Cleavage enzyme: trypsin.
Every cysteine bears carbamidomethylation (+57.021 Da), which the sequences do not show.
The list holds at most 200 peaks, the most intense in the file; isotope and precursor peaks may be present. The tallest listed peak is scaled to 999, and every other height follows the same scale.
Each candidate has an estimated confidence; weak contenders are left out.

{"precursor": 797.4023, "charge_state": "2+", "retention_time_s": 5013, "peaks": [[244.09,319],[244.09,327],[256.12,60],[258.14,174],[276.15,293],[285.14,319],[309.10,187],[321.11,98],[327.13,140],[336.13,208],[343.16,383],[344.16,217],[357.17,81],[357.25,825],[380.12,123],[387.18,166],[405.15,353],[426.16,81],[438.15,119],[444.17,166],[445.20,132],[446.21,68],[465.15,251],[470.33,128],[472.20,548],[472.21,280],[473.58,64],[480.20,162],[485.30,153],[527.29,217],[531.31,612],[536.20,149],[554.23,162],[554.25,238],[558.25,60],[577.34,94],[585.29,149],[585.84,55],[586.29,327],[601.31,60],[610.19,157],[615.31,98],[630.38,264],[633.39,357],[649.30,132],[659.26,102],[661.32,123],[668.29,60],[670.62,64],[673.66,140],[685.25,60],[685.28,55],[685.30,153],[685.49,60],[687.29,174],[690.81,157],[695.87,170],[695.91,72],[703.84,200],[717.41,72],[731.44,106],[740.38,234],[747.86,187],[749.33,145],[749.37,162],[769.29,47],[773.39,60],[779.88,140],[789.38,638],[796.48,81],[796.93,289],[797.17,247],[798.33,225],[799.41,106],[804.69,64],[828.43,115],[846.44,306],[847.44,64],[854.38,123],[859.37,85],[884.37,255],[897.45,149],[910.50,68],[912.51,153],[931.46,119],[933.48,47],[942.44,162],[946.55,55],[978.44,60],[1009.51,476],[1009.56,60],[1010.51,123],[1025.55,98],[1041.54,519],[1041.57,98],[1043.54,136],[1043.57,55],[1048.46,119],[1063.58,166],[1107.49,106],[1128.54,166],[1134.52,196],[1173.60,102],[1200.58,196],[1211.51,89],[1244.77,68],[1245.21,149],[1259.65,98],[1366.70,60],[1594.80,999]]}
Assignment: DINELYDTVAALEK, toss-up, 50% / DLNELYDTVAALEK, toss-up, 50%
I/L variants: identical fragment masses.
Annotation (top candidate): 276.15 y2; 531.31 y5; 630.38 y6; 846.44 y8; 1009.51 y9; 343.16 b3; 472.20 b4; 585.29 b5; 1134.52 b10; 258.14 y2-H2O; 828.43 y8-H2O; 847.44 y8 iso1; 1010.51 y9 iso1
Apparently also in the isolation window: GMFSMMNYYLPLK, charge 2, m/z 797.87; its peaks: 336.13 b3; 357.25 y3; 470.33 y4; 633.39 y5; 685.25 b6; 1041.54 y8